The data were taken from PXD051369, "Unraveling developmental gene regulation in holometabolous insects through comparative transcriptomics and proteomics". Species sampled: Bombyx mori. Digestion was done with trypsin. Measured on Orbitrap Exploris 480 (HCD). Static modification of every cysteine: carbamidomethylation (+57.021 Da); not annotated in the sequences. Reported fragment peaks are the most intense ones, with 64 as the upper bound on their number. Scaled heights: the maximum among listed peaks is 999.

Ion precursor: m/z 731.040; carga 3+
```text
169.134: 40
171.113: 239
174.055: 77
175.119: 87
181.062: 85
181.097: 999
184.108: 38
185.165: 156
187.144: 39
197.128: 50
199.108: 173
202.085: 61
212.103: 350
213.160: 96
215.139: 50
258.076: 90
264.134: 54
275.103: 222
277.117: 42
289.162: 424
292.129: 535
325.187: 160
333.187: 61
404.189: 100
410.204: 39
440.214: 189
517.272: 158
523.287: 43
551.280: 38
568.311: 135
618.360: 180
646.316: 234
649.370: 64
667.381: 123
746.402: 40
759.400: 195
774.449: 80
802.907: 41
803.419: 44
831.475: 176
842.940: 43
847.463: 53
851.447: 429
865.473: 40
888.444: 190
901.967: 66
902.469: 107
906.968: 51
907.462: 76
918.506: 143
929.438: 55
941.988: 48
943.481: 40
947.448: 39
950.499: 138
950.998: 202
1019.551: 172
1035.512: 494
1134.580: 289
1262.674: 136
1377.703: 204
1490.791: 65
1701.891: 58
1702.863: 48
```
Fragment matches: 171.113 (PT-28 internal); 175.119 (y1); 181.097 (PT-18 internal); 184.108 (PN-28 internal); 199.108 (PT internal); 212.103 (PN internal); 264.134 (a2); 275.103 (b2-17); 277.117 (FE internal); 289.162 (y3); 292.129 (b2); 325.187 (PNI internal); 404.189 (y4); 410.204 (PTPN internal); 440.214 (PNID internal); 517.272 (y5); 523.287 (PTPNI internal); 568.311 (PNIDK internal); 646.316 (y6); 667.381 (PNIDKV internal); 759.400 (y7); 842.940 (y15-17^2); 851.447 (y15^2); 888.444 (y8); 901.967 (y16^2); 902.469 (y16^2 13C); 929.438 (b8); 941.988 (y17-17^2); 950.499 (y17^2); 950.998 (y17^2 13C); 1035.512 (y9); 1134.580 (y10); 1262.674 (y11); 1377.703 (y12); 1490.791 (y13); 1701.891 (y15)
Best match: YQPTPNIDKVFEIEIDGGR
Estimated probability: 0.99
Competing matches: none close
Theoretical neutral mass: 2190.0957 Da
Explained intensity: 77%
Backbone bonds with an ion: 15 of 18
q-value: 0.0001
Observed mass: 2190.098 Da